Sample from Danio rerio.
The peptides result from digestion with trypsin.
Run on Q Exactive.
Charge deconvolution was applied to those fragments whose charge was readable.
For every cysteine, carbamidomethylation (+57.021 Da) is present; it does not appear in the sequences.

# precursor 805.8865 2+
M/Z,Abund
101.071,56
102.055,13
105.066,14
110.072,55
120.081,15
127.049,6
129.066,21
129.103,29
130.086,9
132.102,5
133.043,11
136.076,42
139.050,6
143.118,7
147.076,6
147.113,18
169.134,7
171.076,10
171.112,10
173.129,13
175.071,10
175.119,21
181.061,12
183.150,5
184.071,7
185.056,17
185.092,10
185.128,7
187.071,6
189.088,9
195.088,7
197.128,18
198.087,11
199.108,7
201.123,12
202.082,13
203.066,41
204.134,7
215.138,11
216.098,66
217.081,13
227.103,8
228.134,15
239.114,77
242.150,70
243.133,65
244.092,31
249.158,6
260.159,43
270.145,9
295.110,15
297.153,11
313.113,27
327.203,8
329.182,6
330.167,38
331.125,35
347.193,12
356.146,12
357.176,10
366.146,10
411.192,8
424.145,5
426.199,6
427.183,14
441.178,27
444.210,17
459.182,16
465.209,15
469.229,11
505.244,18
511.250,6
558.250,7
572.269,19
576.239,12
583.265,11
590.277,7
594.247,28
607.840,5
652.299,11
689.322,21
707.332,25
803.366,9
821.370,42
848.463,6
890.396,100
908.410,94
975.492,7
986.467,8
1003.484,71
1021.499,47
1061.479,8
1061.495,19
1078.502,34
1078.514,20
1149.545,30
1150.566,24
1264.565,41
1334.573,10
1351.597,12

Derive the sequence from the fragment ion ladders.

Precursor (2+) at m/z 805.8865: neutral mass 1609.758 Da.

Stepping through the y ions from the C-terminus, beginning from water plus a proton (19.018):
y1 132.102: +113.084 = L/I
y2 260.159: +128.057 = Q
y3 347.193: +87.034 = S
y? 590.277: +243.084 = a gap that may be D + Q, or E + N, or G + W (this step gives no order)
Remaining mass between the last y ion and MH+: 1020.49 = a gap of unknown composition

b series, N-terminal residue first, counted from a proton (1.007):
b2 239.114: +238.107 = a gap that may be H + T (this step gives no order)
b4 465.209: +226.095 = a gap that may be E + P (this step gives no order)
b5 594.247: +129.038 = E
b6 707.332: +113.085 = L/I
b7 821.370: +114.038 = N
b8 908.410: +87.040 = S
b9 1021.499: +113.089 = L/I
b10 1078.514: +57.015 = G
b11 1149.545: +71.031 = A
b12 1264.565: +115.020 = D
b13 1351.597: +87.032 = S
From the last b ion to the whole peptide (MH+, less water): 241.16 = a gap that may be L/I + Q (this step gives no order)

These singly charged ions give only part of the sequence: <238.107><226.095>ELNSLGADSQL. L stands for leucine or isoleucine, which have the same mass.

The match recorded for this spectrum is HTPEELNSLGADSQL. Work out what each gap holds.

238.107: HT, 238.107 by calculation
226.095: PE, 226.095 by calculation
Peptide mass: 1609.758 Da (calculated).

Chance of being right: 99%
Interpreted peaks: 132.10 is y1, 260.16 is y2, 347.19 is y3, 590.28 is y6, 239.11 is b2, 465.21 is b4, 594.25 is b5, 707.33 is b6, 821.37 is b7, 411.19 is b7++, 908.41 is b8, 1021.50 is b9, 511.25 is b9++, 1078.51 is b10, 1149.55 is b11, 1264.57 is b12, 1351.60 is b13, 242.15 is y2-H2O, 243.13 is y2-NH3, 329.18 is y3-H2O, 330.17 is y3-NH3, 444.21 is y4-H2O, 572.27 is y6-H2O, 576.24 is b5-H2O, 689.32 is b6-H2O, 803.37 is b7-H2O, 890.40 is b8-H2O, 1003.48 is b9-H2O, 1061.50 is b10-NH3, 1334.57 is b13-NH3, 129.07 is int GA, 143.12 is int LG-CO, 171.11 is int LG, 173.13 is int SL-CO, 175.07 is int DS-CO, 184.07 is int NS-H2O, 185.06 is int DS-H2O, 187.07 is int AD, 198.09 is int SQ-H2O, 199.11 is int TP, 201.12 is int SL, 202.08 is int NS, 203.07 is int DS, 216.10 is int SQ, 227.10 is int PE, 228.13 is int LN, 244.09 is int GAD, 313.11 is int DSQ-H2O, 331.13 is int DSQ, 356.15 is int PEE, 357.18 is int ELN, 469.23 is int PEEL, 101.07 is Q immonium, 102.06 is E immonium, 110.07 is H immonium